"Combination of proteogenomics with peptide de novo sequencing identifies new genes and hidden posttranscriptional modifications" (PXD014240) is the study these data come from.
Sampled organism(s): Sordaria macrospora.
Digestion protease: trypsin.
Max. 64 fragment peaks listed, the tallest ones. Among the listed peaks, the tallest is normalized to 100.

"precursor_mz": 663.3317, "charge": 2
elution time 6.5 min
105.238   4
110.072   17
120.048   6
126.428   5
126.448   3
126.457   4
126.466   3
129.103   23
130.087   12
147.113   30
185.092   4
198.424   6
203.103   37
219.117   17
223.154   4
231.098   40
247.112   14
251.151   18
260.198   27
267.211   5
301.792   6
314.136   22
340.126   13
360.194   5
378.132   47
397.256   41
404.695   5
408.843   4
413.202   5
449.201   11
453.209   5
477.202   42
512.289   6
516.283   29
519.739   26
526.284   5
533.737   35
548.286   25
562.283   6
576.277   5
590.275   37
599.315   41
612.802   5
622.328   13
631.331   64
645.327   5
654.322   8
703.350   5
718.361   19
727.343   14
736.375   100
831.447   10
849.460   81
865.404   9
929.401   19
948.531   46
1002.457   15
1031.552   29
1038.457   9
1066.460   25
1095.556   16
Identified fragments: [(110.072, "imm(H)"), (129.103, "y1-18"), (130.087, "y1-17"), (147.113, "y1"), (203.103, "a2"), (219.117, "int. M(ox)V-28"), (223.154, "int. IH-28"), (231.098, "b2"), (247.112, "int. M(ox)V"), (251.151, "int. IH"), (260.198, "y2"), (314.136, "b3-64"), (340.126, "int. HSD"), (360.194, "int. M(ox)VI"), (378.132, "b3"), (397.256, "y3"), (413.202, "b4-64"), (453.209, "int. IHSD"), (477.202, "b4"), (512.289, "y4"), (516.283, "y9-64^2"), (526.284, "b5-64"), (533.737, "b9^2"), (548.286, "y9^2"), (590.275, "b5"), (599.315, "y5"), (612.802, "y10^2"), (631.331, "prec-64^2"), (654.322, "prec-18^2"), (718.361, "y6-18"), (727.343, "b6"), (736.375, "y6"), (831.447, "y7-18"), (849.460, "y7"), (865.404, "b8-64"), (929.401, "b8"), (948.531, "y8"), (1066.460, "b9"), (1095.556, "y9")]
Candidate: TEM(ox)VIHSDHLK
Assignment confidence: secure
Could also be: none
Formula: C56H92N16O19S | Error: +3.2 ppm | Bond coverage: 10 of 10 | Protein match: AAA+ ATPase domain-containing protein (SMACR_02851, A0A8S8ZX32) | Protein positions: 141-151